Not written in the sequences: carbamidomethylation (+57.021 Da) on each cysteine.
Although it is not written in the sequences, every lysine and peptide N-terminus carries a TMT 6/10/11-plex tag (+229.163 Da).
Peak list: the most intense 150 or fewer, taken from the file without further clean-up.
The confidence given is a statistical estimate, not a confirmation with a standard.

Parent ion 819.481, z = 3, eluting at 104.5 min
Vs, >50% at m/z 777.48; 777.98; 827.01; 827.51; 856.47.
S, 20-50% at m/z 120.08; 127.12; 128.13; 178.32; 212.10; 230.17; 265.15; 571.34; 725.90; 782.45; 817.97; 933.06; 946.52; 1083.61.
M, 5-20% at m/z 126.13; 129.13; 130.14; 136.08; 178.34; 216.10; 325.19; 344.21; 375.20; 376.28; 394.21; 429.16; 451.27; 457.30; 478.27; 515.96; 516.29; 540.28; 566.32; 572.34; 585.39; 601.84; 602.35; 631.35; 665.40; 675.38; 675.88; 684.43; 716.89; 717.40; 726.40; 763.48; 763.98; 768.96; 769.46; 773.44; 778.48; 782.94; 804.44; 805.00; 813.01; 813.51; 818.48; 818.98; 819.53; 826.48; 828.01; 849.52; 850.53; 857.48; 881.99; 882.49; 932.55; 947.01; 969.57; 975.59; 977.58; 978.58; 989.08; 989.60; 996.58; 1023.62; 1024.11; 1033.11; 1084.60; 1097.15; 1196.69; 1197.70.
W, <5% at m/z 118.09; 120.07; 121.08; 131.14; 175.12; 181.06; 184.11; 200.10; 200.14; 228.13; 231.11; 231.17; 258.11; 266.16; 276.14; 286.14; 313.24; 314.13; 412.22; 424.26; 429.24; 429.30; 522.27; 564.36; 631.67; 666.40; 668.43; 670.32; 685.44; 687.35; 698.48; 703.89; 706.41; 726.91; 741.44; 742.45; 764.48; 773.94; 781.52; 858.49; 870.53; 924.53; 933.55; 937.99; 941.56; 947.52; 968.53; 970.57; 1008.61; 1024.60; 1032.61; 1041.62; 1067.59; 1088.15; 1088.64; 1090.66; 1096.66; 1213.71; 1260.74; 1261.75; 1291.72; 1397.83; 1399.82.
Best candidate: NINIGDLNIKVPNLSQFV - 99%
Modified residues: only the fixed ones
Calculated monoisotopic mass: 2455.4204 Da
Backbone bonds with an ion: 16 of 17
Measured neutral mass: 2455.421 Da
Peaks accounted for:
y1	118.09
y2	265.15
y7	804.44
y9	1260.74
b1	344.21
b2	457.30
b3	571.34
b4	684.43
b5	741.44
b6	856.47
b7	969.57
b8	1083.61
b9	1196.69
b10++	777.48
b11++	827.01
b13++	932.55
b14++	989.08
b15++	1032.61
b16++	1096.66
y3-H2O	375.20
b10-NH3++	768.96
b15-H2O++	1023.62
b15-NH3++	1024.11
b16-NH3++	1088.15
a2	429.30
a7	941.56
internal-PN-CO	184.11
internal-IN-CO	200.14
internal-PN	212.10
internal-SQ	216.10
internal-IN	228.13
internal-QF	276.14
internal-IGD	286.14
internal-PNL	325.19
internal-PNLS	412.22
internal-PNLSQ	540.28
internal-NIK	585.39
internal-KVPN	668.43
internal-PNLSQF	687.35
internal-LNIK	698.48
F immonium	120.08
whole tag	230.17
reporter ion	126.13
reporter ion	127.12
reporter ion	128.13
reporter ion	129.13
reporter ion	130.14
reporter ion	131.14
F immonium isotope	121.08
whole tag isotope	231.17
y2 isotope	266.16
b3 isotope	572.34
b4 isotope	685.44
b5 isotope	742.45
b10-NH3++ isotope	769.46
b10++ isotope	777.98
b10++ 2nd isotope	778.48
b11++ isotope	827.51
b11++ 2nd isotope	828.01
b6 isotope	857.48
b6 2nd isotope	858.49
b13++ isotope	933.06
b7 isotope	970.57
b15++ isotope	1033.11
b16-NH3++ isotope	1088.64
b16++ isotope	1097.15
b9 isotope	1197.70
y9 isotope	1261.75

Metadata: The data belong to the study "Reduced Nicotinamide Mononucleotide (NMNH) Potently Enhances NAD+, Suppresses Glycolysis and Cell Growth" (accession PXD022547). The sample was sourced from Homo sapiens. Experimental condition: material: cultured cells. The proteins had been digested by trypsin. Tandem mass spectra were obtained on Orbitrap Fusion Lumos by means of HCD fragmentation.